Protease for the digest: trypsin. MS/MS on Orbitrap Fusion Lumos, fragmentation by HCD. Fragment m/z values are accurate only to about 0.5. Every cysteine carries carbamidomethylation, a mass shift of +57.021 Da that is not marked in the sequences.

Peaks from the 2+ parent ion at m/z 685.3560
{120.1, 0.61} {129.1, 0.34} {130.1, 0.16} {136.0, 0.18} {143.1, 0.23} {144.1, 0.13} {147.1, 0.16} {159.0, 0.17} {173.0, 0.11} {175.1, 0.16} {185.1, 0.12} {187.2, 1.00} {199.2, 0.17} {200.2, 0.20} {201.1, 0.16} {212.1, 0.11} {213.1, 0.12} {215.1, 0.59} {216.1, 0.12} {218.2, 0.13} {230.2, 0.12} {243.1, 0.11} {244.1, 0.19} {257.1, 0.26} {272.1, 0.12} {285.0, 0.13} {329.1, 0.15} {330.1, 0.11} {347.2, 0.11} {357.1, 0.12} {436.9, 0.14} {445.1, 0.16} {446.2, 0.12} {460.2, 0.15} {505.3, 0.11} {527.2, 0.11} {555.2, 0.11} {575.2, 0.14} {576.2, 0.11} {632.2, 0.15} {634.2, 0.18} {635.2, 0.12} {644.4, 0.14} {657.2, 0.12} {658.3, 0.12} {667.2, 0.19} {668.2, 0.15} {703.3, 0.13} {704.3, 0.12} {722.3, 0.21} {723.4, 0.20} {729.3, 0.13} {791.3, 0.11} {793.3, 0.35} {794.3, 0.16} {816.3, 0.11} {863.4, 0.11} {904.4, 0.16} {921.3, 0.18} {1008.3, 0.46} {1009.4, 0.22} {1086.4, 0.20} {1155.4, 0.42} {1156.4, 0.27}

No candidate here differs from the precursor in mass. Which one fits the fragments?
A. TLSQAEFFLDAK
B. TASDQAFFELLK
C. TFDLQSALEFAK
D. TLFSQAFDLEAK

D = TLFSQAFDLEAK. b and y ions with a match: 6 for A, 3 for B, 3 for C and 12 for D.

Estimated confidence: 99%
Assigned peaks:
mz,ion
147.1,y1
218.2,y2
347.2,y3
460.2,y4
575.2,y5
722.3,y6
793.3,y7
921.3,y8
1008.3,y9
1155.4,y10
215.1,b2
129.1,y1-H2O
329.1,y3-H2O
904.4,y8-NH3
187.2,a2
120.1,immonium F
794.3,y7 isotope
1009.4,y9 isotope
1156.4,y10 isotope